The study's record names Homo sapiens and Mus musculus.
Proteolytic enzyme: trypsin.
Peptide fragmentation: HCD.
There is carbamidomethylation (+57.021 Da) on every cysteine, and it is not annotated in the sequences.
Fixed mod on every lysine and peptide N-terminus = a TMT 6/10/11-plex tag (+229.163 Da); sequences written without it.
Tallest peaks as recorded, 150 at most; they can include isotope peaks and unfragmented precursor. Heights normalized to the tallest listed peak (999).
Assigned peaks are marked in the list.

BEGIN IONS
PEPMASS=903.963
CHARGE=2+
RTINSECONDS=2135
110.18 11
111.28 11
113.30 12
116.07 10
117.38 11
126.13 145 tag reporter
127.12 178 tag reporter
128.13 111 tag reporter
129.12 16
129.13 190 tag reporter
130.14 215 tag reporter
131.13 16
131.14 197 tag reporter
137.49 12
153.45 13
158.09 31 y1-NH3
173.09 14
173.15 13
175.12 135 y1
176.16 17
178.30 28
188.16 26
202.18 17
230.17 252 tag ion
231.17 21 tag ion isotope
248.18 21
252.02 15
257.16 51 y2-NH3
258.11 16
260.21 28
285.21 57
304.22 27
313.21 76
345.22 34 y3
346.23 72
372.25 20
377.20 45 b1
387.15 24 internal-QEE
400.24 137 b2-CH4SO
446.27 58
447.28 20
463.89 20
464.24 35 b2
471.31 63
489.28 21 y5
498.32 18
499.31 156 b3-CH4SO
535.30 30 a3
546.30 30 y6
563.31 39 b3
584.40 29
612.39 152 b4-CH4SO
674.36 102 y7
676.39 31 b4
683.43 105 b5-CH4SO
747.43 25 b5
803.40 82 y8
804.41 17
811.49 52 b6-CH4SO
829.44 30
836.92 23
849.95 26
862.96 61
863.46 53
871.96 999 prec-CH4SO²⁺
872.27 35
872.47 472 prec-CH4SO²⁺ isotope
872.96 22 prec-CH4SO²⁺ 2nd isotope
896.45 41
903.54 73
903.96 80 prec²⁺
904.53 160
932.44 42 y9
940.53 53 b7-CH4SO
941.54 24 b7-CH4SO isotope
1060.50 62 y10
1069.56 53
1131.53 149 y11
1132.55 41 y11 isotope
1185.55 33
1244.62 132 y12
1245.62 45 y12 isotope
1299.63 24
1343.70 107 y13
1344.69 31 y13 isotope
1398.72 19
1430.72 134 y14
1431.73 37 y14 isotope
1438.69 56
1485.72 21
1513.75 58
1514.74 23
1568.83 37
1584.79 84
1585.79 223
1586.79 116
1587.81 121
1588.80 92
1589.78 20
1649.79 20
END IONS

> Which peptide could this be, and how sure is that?
M(ox)SVLAQEEQGGSAVR (prob. 0.99)

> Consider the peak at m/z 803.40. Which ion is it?
m/z 803.40 represents y8, namely the last 8 residues (EQGGSAVR), charge 1+.